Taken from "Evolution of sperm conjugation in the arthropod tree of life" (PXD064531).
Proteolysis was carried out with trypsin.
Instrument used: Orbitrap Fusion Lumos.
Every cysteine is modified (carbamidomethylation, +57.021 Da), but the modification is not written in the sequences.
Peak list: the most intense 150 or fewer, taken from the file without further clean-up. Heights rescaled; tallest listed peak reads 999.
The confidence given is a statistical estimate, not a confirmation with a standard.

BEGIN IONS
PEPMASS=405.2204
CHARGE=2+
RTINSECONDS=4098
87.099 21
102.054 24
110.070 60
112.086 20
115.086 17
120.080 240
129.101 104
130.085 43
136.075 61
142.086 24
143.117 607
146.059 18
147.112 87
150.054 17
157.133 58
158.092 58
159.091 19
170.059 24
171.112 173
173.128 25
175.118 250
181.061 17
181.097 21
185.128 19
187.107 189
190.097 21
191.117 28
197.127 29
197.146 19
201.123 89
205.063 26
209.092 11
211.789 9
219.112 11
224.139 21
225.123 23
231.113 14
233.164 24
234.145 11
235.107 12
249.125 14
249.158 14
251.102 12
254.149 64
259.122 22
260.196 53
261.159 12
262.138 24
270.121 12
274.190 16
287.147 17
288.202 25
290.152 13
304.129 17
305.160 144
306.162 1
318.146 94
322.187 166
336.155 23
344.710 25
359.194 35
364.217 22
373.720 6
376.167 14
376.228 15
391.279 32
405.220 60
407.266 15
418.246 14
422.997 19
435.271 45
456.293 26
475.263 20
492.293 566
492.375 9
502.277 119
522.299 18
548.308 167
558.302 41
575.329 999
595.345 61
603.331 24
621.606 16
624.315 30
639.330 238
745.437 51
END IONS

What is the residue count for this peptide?
7 residues.

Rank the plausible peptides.
GLM(+15.99)GLFR
Estimated confidence: 99%

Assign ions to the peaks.
ion	m/z
y1	175.12
y2	322.19
y3	435.27
y4	492.29
y5	639.33
b2	171.11
b3	318.15
y1-NH3	158.09
y2-NH3	305.16
y3-NH3	418.25
y4-NH3	475.26
y5-CH4SO	575.33
b3-CH4SO	254.15
a2	143.12
a3	290.15
p++	405.22
int(M(+15.99)G)	205.06
int(LF-CO)	233.16
int(LF)	261.16
immonium R-NH3	112.09
immonium F	120.08
y2-NH3 iso1	306.16